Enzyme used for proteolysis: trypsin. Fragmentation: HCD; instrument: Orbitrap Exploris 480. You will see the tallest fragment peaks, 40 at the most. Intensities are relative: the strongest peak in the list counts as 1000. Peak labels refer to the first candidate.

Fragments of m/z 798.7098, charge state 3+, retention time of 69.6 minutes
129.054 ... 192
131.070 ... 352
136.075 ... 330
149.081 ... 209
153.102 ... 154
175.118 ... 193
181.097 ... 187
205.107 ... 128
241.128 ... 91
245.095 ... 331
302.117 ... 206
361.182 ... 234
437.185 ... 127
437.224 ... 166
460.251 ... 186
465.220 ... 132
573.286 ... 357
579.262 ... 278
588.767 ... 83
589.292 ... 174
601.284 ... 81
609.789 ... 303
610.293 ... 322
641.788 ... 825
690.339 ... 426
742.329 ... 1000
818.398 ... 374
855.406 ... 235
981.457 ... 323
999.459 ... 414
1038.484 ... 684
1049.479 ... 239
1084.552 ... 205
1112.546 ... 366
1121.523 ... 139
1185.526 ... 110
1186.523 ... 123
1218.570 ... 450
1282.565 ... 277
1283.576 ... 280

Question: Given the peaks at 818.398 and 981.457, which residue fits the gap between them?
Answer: The distance between the peaks is 163.059, which fits the residue mass of tyrosine (Y), 163.063.

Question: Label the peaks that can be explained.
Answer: 175.118 is y(1), 361.182 is y(3), 181.097 is y(3)++, 460.251 is y(4), 589.292 is y(5), 690.339 is y(6), 818.398 is y(7), 981.457 is y(8), 1038.484 is y(9), 1185.526 is y(10), 1282.565 is y(11), 641.788 is y(11)++, 465.220 is b(5), 579.262 is b(6), 742.329 is b(7), 855.406 is b(8), 999.459 is b(10), 1112.546 is b(11), 1121.523 is y(10)-CH4SO, 1218.570 is y(11)-CH4SO, 609.789 is y(11)-CH4SO++, 437.224 is a(5), 1084.552 is a(11), 245.095 is internal PM(+15.99), 302.117 is internal PM(+15.99)G, 437.185 is internal NAHN, 136.075 is imm(Y), 610.293 is y(11)-CH4SO++ isotope, 1186.523 is y(10) isotope, 1283.576 is y(11) isotope

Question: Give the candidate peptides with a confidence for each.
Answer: AANAHNYISGLPM(+15.99)GYQTEVGER
Confidence in the match: high

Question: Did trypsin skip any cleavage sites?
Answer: Count: 0.

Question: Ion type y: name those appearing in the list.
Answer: y1, y3, y4, y5, y6, y7, y8, y9, y10 and y11.